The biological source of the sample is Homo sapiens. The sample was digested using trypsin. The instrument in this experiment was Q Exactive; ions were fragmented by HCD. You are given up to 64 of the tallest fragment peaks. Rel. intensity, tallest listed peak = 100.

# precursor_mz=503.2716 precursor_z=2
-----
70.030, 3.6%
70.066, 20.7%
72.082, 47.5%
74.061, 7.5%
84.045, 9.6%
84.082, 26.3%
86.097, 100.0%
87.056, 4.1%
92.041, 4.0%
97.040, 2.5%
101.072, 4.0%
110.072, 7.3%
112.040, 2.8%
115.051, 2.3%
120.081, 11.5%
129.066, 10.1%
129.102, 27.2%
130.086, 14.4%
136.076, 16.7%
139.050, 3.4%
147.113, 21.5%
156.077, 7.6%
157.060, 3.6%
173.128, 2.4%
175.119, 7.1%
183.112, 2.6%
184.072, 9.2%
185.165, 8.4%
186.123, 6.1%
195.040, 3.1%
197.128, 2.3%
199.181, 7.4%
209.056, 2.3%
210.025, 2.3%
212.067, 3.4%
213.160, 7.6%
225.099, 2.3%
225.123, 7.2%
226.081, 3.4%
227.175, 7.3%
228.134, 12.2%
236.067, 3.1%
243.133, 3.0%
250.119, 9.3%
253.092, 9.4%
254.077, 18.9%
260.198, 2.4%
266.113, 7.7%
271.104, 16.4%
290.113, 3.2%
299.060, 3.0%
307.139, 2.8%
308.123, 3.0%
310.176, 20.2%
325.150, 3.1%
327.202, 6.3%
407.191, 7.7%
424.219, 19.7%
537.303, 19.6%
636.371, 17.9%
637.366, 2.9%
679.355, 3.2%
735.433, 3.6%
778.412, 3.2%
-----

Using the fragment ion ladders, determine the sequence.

Taking the precursor at m/z 503.2716 with its charge of 2+, we get a neutral mass of 1004.529 Da.

y series, read from the C-terminus, starting from water plus a proton (19.018):
y1 147.113: +128.095 = K
y2 310.176: +163.063 = Y
y3 424.219: +114.043 = N
y4 537.303: +113.084 = L/I
y5 636.371: +99.068 = V
y6 735.433: +99.062 = V
Remainder from the last y ion to MH+: 270.10 = a stretch of undetermined residues

From the N-terminus, the b series, with one proton (1.007) as its origin:
b1 157.060: +156.053 = N with the terminal +42.01
b2 271.104: +114.044 = N

Matched to (ac)-NNVVINYK, 1004.529 Da calc. Caveat: nothing in these steps tells L from I.

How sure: 90%
Peaks accounted for: 147.113 [y1 +K], 310.176 [y2 +Y], 424.219 [y3 +N], 537.303 [y4 +I], 636.371 [y5 +V], 735.433 [y6 +V], 157.060 [b1 +(ac)-N], 271.104 [b2 +N], 129.102 [y1-H2O], 130.086 [y1-NH3], 407.191 [y3-NH3], 253.092 [b2-H2O], 254.077 [b2-NH3], 129.066 [a1], 185.165 [int VI-CO], 213.160 [int VI], 228.134 [int IN], 327.202 [int VIN], 72.082 [imm V], 84.082 [imm K-NH3], 86.097 [imm L/I], 87.056 [imm N], 136.076 [imm Y]